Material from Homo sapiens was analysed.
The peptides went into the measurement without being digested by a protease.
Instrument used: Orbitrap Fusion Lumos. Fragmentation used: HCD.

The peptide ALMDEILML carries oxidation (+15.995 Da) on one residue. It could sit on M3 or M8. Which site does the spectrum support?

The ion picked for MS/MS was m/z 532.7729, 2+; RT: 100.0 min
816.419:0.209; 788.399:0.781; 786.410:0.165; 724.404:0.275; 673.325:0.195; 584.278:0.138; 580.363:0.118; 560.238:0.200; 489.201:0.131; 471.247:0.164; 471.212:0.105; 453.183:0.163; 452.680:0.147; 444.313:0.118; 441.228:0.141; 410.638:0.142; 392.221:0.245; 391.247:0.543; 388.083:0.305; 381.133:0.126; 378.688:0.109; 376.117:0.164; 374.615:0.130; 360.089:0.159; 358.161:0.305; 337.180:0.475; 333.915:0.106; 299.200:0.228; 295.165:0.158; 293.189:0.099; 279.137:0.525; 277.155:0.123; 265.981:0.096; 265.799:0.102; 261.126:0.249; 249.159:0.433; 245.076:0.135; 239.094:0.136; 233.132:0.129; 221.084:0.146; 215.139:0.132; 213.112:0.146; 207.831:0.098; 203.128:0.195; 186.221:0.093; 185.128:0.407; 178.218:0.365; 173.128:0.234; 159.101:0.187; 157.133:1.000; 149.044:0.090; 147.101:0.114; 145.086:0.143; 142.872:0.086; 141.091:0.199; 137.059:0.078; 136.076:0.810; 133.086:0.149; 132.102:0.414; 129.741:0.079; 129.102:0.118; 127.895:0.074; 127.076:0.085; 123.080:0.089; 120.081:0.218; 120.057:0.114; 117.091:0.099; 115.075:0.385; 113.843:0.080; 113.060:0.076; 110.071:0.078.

Placement on M8 fits y2 at 279.137, y3 at 392.221 and b5 at 560.238; placement on M3 does not. The modification is on M8: ALMDEILM[+15.9949]L.

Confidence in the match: 0.99
Peak assignments: 157.133 (a2); 279.137 (y2); 132.102 (y1); 185.128 (b2); 358.161 (DEI internal); 261.126 (y2-H2O); 392.221 (y3); 816.419 (y7-CH4SO); 560.238 (b5); 673.325 (b6); 786.410 (b7); 471.247 (DEIL internal); 376.117 (MDE internal); 215.139 (y2-CH4SO); 489.201 (LMDE internal)